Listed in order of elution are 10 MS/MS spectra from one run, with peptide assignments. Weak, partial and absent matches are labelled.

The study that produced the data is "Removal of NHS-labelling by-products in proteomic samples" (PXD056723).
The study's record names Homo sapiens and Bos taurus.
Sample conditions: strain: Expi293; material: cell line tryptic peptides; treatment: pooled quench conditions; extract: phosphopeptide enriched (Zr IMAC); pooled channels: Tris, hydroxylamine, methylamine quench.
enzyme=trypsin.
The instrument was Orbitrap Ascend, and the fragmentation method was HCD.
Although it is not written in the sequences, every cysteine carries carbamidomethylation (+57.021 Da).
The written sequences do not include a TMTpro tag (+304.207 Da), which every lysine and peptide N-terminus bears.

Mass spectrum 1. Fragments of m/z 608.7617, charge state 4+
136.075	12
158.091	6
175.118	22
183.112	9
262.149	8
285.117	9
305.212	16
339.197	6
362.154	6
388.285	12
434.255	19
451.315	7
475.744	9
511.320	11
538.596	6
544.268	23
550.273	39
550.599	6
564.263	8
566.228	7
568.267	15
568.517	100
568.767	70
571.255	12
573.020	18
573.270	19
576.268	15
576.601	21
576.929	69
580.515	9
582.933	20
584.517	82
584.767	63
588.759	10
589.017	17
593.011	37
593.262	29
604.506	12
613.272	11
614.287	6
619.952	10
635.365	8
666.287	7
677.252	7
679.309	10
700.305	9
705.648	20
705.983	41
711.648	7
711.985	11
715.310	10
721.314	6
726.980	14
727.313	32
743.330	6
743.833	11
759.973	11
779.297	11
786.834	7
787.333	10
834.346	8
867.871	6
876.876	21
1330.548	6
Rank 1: ESRYEEEEEQSRS[Phospho]M[Oxidation]SR, tentative, 40%; ESRYEEEEEQS[Phospho]RSM[Oxidation]SR, tentative, 40%; ESRYEEEEEQSRSM[Oxidation]S[Phospho]R, speculative, 5%
Localization is not certain.
Peak identities, assuming the first:
ion	m/z
imm(Y)	136.075
y1-17	158.091
y1	175.118
y2	262.149
whole tag	305.212
b3^2	339.197
b1	434.255
precursor-17^4	604.506
b7^2	614.287
b9^2	743.330
b9^2 13C	743.833

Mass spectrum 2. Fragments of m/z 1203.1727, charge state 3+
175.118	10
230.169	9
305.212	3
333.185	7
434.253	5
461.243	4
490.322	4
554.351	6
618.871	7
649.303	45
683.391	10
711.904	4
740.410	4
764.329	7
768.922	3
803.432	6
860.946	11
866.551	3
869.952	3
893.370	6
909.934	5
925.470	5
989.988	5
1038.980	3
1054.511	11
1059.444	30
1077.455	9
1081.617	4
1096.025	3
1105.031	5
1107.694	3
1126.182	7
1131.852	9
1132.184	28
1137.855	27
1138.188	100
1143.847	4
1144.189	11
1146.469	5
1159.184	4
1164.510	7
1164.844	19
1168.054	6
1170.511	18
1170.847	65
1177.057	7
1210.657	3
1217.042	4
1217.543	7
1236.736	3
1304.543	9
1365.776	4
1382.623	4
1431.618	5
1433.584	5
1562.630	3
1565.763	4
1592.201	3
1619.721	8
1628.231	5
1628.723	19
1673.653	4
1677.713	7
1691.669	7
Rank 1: EKLQEEGGGS[Phospho]DEEETGS[Phospho]PSEDGMQSAR, good, 90%; EKLQEEGGGS[Phospho]DEEETGSPS[Phospho]EDGMQSAR, speculative, 5%
Localization is not certain.
Peak identities, assuming the first:
ion	m/z
y1	175.118
whole tag	305.212
y3	333.185
b1	434.253
y4	461.243
b3^2	490.322
b4^2	554.351
b5^2	618.871
y6	649.303
b6^2	683.391
b7^2	711.904
b8^2	740.410
y7	764.329
b9^2	768.922
b10-98^2	803.432
b11-98^2	860.946
b2	866.551
y8	893.370
b11^2	909.934
b12-98^2	925.470
b13-98^2	989.988
b13^2	1038.980
b14-98^2	1054.511
y10-18	1059.444
y10	1077.455
b15-98^2	1105.031
b4	1107.694
y11-98	1146.469
precursor-98^3	1170.511
precursor-98^3 13C	1170.847
b17-98^2	1217.042
b17-98^2 13C	1217.543
b5	1236.736
y13-98	1304.543
b6	1365.776
y14-98	1433.584
y15-98	1562.630
y16-98	1691.669

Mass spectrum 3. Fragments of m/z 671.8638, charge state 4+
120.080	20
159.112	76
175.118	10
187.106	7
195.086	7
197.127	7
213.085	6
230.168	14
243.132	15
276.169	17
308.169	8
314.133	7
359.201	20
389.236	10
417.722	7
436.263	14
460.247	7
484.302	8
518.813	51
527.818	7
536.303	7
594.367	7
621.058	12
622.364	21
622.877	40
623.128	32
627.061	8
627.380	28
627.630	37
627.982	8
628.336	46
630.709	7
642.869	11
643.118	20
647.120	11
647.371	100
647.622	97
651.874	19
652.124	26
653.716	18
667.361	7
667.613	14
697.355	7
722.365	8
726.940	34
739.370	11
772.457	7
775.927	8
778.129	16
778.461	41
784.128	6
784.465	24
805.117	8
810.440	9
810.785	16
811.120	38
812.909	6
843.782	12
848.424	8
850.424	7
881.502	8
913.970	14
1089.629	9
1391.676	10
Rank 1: KTES[Phospho]PIKLS[Phospho]PATPSR, firm, 99%
Peak identities:
ion	m/z
y1	175.118
y3	359.201
y4	460.247
b3^2	484.302
b4-98^2	518.813
y6	628.336
b8^3	630.709
precursor-98^4	647.371
precursor-98^4 13C	647.622
precursor-18^4	667.361
precursor-17^4	667.613
y7-98	697.355
y11-98^2	726.940
y11^2	775.927
y8-98	810.440
y12-18^2	850.424

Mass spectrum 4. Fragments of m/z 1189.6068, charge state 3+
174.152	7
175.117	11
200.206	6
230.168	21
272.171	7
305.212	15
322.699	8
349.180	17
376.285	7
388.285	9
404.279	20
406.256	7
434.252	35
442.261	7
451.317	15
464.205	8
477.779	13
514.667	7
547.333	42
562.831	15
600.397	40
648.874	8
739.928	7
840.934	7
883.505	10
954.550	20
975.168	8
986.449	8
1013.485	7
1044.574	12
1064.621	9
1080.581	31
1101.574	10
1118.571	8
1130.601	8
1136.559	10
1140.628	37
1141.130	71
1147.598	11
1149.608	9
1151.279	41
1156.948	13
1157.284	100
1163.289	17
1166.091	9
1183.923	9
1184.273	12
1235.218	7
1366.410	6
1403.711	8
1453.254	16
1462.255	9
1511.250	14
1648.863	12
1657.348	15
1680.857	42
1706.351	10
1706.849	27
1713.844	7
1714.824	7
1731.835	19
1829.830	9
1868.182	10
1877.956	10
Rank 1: ELPPAAAIGATSLVAAPHSSSSS[Phospho]PSKDSSR, fair, 75%
Peak identities:
ion	m/z
y1	175.117
whole tag	305.212
y3	349.180
a1	406.256
b1	434.252
y4	464.205
b2	547.333
b6	883.505
b7	954.550
y16^2	986.449
y7	1080.581
y8-98	1149.608
precursor-98^3	1156.948
precursor-17^3	1183.923
y14-98	1731.835
y14	1829.830

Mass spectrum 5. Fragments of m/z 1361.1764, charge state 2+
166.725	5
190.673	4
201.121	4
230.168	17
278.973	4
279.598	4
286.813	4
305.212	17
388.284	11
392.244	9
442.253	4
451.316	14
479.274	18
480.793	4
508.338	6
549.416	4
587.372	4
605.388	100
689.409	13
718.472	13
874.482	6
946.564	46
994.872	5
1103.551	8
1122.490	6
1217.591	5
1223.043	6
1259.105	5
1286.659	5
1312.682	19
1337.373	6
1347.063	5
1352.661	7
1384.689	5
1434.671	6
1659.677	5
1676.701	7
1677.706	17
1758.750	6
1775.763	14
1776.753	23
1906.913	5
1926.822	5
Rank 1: SSPLGQNDNSEY[Phospho]VPMLPGK, good, 85%; SSPLGQNDNS[Phospho]EYVPMLPGK, speculative, 10%
Localization is not certain.
Peak identities, assuming the first:
ion	m/z
whole tag	305.212
b1	392.244
y1	451.316
b2	479.274
y2	508.338
y3	605.388
b4	689.409
y4	718.472
b6	874.482
y6	946.564
b8	1103.551
b9	1217.591
precursor-17^2	1352.661
b12-17	1659.677
b12	1676.701
b13-17	1758.750
b13	1775.763
b13 13C	1776.753

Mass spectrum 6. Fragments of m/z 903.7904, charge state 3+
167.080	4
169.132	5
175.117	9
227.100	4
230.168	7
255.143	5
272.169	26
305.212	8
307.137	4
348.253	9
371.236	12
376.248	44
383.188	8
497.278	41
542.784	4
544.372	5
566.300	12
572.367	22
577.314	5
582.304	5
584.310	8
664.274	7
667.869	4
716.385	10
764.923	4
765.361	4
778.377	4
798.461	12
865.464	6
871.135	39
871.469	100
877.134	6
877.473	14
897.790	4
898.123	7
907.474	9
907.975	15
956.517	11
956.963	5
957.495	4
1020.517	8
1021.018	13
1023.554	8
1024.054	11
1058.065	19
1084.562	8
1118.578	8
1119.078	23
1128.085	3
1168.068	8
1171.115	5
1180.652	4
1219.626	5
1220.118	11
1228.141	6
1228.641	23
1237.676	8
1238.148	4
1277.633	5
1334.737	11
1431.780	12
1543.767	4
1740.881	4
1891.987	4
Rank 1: APVPEPGLDLSLSPRPDS[Phospho]PQPR, good, 90%
Peak identities:
ion	m/z
y1	175.117
int. PE	227.100
y2-17	255.143
y2	272.169
whole tag	305.212
a1	348.253
b1	376.248
int. PGLD	383.188
y4	497.278
a3	544.372
y5-98	566.300
b3	572.367
y5	664.274
y13-98^2	716.385
y7-98	778.377
b5	798.461
precursor-98^3	871.135
precursor-98^3 13C	871.469
precursor-18^3	897.790
precursor-17^3	898.123
y17-98^2	907.474
y17-98^2 13C	907.975
y19-98^2	1020.517
y19-98^2 13C	1021.018
b17^2	1023.554
b17^2 13C	1024.054
b18-98^2	1058.065
b9	1180.652

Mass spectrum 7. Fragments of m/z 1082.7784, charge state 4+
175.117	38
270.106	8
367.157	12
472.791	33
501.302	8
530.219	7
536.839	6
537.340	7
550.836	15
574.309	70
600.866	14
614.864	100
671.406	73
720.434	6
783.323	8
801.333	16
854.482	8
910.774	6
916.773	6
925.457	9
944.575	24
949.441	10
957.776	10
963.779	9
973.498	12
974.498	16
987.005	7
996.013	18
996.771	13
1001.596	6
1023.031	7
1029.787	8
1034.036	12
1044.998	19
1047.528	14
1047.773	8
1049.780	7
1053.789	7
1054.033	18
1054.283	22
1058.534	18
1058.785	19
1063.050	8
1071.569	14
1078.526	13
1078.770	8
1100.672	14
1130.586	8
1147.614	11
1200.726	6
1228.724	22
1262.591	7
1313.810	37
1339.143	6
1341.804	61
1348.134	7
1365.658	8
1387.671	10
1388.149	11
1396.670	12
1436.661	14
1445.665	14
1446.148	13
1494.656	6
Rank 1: RVVLGDGVQLPPGDYSTT[Phospho]PGGTLFSTT[Phospho]PGGTRIIYDR, tentative, 55%; RVVLGDGVQLPPGDYSTT[Phospho]PGGTLFS[Phospho]TTPGGTRIIYDR, speculative, 10%; RVVLGDGVQLPPGDYSTT[Phospho]PGGT[Phospho]LFSTTPGGTRIIYDR, speculative, 5%
Localization is not certain.
Peak identities, assuming the first:
ion	m/z
y1	175.117
int. PGD	270.106
int. PPGD	367.157
b6^2	472.791
b7^2	501.302
int. PPGDY	530.219
b8^2	550.836
y10^2	574.309
b9^2	614.864
b10^2	671.406
b14^2	854.482
b6	944.575
y19-98^2	996.013
b7	1001.596
y19^2	1044.998
b18-98^2	1071.569
precursor-17^4	1078.526
precursor-17^4 13C	1078.770
b8	1100.672
y10-17	1130.586
y10	1147.614
a9	1200.726
b9	1228.724
a10	1313.810
b10	1341.804

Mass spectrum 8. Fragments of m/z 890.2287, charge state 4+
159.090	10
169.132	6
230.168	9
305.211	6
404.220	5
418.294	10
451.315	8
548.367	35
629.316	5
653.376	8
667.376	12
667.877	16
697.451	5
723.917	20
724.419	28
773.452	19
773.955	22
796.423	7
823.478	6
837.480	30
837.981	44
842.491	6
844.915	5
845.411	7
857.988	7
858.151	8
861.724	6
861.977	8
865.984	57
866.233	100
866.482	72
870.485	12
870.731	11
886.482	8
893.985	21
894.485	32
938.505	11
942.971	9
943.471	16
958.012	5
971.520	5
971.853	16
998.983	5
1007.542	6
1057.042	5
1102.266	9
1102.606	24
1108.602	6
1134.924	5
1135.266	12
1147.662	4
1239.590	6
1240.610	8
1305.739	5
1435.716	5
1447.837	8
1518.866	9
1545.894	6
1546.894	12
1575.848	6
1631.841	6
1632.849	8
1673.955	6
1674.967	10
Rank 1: LIRPEYAWIVQPVSGAVYDRPGAS[Phospho]PK, good, 85%; LIRPEYAWIVQPVS[Phospho]GAVYDRPGASPK, speculative, 5%
Localization is not certain.
Peak identities, assuming the first:
ion	m/z
imm(W)	159.090
whole tag	305.211
b1	418.294
y1	451.315
y2	548.367
b8^2	667.376
b8^2 13C	667.877
b9^2	723.917
b9^2 13C	724.419
b10^2	773.452
b10^2 13C	773.955
b11^2	837.480
b11^2 13C	837.981
y6-98	842.491
y13^2	844.915
y13^2 13C	845.411
y15-98^2	893.985
y15-98^2 13C	894.485
y15^2	942.971
y15^2 13C	943.471
y16-98^2	958.012
y17-98^2	1007.542
b7	1147.662
b10	1545.894
b11	1673.955
b11 13C	1674.967

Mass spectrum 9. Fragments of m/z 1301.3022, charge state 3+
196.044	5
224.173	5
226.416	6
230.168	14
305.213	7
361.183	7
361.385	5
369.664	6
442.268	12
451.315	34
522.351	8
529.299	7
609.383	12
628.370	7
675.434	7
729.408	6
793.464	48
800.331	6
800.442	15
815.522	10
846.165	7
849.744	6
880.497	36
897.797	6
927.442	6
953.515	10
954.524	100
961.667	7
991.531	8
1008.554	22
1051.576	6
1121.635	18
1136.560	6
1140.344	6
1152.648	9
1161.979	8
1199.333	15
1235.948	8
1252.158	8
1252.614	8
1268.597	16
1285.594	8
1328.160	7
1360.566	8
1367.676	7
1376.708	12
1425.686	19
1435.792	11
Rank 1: HSVTAAT[Phospho]PPPS[Phospho]PTSGESGDLLSNLLQSPSSAK, tentative, 45%; HSVTAAT[Phospho]PPPSPTSGES[Phospho]GDLLSNLLQSPSSAK, speculative, 10%; HSVTAAT[Phospho]PPPSPTS[Phospho]GESGDLLSNLLQSPSSAK, speculative, 10%; HSVTAATPPPS[Phospho]PTSGES[Phospho]GDLLSNLLQSPSSAK, speculative, 5%
Localization is not certain.
Peak identities, assuming the first:
ion	m/z
whole tag	305.213
b1	442.268
y1	451.315
y2	522.351
b2	529.299
y3	609.383
b3	628.370
b4	729.408
y5	793.464
b5	800.442
y6	880.497
b7-98	954.524
y7-17	991.531
y7	1008.554
b8-98	1051.576
y8	1121.635
b23-98^2	1285.594
y25-98^2	1376.708
y25^2	1425.686
y11	1435.792

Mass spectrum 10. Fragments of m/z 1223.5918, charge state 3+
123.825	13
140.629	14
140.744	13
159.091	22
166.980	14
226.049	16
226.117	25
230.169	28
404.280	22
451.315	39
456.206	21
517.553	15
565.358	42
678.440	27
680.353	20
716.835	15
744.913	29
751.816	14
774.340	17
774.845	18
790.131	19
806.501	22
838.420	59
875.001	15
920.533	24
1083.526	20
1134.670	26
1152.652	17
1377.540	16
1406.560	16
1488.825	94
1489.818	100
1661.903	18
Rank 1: VEM[Oxidation]GTS[Phospho]SQNDVDMSWIPQETLNQINK, speculative, 35%; VEM[Oxidation]GTSS[Phospho]QNDVDMSWIPQETLNQINK, speculative, 35%; VEM[Oxidation]GTSSQNDVDMS[Phospho]WIPQETLNQINK, speculative, 15%
Localization is not certain.
Peak identities, assuming the first:
ion	m/z
imm(W)	159.091
int. PQ	226.117
b1	404.280
y1	451.315
int. PQET	456.206
y2	565.358
y3	678.440
b3	680.353
y10^2	744.913
y4	806.501
b5	838.420
y5	920.533
y7	1134.670
y10	1488.825
y10 13C	1489.818